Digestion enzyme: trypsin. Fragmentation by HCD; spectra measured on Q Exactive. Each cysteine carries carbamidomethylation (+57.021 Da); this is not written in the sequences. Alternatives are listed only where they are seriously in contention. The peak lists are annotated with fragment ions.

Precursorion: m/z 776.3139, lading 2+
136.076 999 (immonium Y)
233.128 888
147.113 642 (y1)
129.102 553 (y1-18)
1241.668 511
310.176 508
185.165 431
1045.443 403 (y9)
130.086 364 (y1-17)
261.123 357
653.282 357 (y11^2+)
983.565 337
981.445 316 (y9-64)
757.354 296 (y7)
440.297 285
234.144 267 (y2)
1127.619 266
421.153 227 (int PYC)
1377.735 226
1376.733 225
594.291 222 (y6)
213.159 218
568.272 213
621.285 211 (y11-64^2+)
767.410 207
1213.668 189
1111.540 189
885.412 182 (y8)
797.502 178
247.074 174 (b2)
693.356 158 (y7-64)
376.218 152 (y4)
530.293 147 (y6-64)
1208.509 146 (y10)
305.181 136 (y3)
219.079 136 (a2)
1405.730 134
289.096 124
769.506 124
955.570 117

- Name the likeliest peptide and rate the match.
  MDPYCQYAM(ox)AASK
How sure: 99%
Alternative assignments: nothing close